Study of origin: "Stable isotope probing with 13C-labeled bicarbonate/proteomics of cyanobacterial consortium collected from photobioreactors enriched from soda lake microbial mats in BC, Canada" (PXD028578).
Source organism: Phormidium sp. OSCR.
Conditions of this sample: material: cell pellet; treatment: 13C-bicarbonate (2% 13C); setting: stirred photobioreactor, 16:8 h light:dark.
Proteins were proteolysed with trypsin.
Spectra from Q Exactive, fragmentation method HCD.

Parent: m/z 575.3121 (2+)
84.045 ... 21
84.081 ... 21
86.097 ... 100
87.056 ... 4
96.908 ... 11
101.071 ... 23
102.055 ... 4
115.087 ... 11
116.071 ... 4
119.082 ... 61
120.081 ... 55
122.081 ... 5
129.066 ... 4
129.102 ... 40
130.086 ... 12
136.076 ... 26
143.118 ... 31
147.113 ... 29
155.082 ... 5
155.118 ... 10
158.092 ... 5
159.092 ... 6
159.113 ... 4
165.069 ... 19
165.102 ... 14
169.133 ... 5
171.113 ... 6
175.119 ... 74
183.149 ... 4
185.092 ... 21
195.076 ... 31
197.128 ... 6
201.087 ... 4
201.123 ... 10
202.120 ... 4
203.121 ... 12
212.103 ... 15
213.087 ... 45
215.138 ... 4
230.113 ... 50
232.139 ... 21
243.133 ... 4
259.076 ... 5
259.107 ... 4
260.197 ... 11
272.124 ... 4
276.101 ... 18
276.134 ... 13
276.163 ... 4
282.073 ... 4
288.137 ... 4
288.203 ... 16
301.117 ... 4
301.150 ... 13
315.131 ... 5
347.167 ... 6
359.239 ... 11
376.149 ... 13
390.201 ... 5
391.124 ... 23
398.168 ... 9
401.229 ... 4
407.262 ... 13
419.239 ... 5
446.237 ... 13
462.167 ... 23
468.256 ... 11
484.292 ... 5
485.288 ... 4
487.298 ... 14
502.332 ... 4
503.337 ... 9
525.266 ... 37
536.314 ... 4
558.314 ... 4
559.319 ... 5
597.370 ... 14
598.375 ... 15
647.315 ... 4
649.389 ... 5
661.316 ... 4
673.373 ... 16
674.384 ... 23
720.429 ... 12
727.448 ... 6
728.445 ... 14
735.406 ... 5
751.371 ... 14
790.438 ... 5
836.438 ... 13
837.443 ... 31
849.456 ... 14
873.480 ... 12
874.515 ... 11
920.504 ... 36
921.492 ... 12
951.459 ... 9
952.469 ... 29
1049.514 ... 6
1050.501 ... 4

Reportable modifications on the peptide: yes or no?
None to report.

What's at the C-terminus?
Lysine, symbol K.

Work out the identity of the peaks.
147.113  y1
260.197  y2
407.262  y3
536.314  y4
649.389  y5
720.429  y6
920.504  y8
230.113  b2
301.150  b3
129.102  y1-H2O
130.086  y1-NH3
212.103  b2-H2O
213.087  b2-NH3
202.120  a2
272.124  int(AEA)
390.201  int(LEF)
84.045  immonium E-H2O
84.081  immonium K-NH3
86.097  immonium L/I
101.071  immonium Q
102.055  immonium E
120.081  immonium F

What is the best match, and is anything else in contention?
{"TQAEALEFLK": "99%"}
Probably mixed in: VPDYWQAIR, charge 2, m/z 574.30; its peaks: y1 175.119, b2 197.128, y2 288.203, y3 359.239, y4 487.298, y5 673.373, y6 836.438